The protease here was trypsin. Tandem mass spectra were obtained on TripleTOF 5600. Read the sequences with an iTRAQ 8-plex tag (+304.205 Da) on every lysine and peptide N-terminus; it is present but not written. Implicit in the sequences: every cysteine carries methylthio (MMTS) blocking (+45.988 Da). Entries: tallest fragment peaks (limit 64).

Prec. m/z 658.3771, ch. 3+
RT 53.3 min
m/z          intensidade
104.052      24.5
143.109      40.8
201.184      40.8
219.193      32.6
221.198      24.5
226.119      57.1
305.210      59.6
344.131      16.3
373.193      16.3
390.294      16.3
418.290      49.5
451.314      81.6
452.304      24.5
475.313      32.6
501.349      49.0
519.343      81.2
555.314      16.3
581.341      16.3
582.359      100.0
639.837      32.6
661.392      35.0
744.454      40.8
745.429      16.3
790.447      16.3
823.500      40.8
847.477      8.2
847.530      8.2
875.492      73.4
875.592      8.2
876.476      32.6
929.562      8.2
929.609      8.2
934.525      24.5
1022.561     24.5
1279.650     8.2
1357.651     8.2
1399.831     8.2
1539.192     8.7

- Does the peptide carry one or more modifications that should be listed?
  None to report.

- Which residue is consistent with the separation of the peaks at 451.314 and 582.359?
  They sit 131.045 apart, and that matches methionine (M) (residue mass 131.040).

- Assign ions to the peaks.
  y1 +K: 451.314
y2 +M: 582.359
y4 +QL: 823.500
b2 +LT: 519.343
b4 +PQ: 744.454
b5 +M: 875.492
b6 +F: 1022.561
y5-17: 934.525
internal PQ: 226.119
M immonium: 104.052
tag ion: 305.210

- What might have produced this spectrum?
    LTPQMFQQLMK | 99%